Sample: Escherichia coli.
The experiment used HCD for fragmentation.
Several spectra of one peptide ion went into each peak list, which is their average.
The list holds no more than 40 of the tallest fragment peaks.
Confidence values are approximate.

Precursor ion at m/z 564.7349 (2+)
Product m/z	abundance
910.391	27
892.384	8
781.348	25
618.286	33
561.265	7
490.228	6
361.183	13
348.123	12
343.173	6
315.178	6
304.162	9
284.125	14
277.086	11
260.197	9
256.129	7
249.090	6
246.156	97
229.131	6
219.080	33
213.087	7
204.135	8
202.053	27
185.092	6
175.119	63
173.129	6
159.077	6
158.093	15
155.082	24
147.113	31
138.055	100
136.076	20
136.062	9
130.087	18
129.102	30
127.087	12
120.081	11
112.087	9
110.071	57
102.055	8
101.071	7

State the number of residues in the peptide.
10 residues in total.

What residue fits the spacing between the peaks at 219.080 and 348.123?
For a gap of 129.043, the match is glutamate (E), with residue mass 129.043.

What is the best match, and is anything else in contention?
AM[Oxidation]EYGAEN[Deamidated]AR (confident)

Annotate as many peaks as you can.
246.156 [y(2)], 175.119 [y(1)], 219.080 [b(2)], 618.286 [y(6)], 910.391 [y(8)], 781.348 [y(7)], 155.082 [b(2)-CH4SO], 136.076 [imm. Y], 158.093 [y(1)-NH3], 284.125 [b(3)-CH4SO], 361.183 [y(3)], 348.123 [b(3)], 277.086 [internal M[Oxidation]E], 112.087 [imm. R-NH3], 102.055 [imm. E], 892.384 [y(8)-H2O], 561.265 [y(5)], 229.131 [y(2)-NH3], 343.173 [y(3)-H2O], 490.228 [y(4)], 249.090 [internal M[Oxidation]E-CO]

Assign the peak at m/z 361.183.
The peak at m/z 361.183 belongs to y(3), i.e. the last 3 residues (NAR), charge 1+.

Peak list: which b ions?
b2 and b3.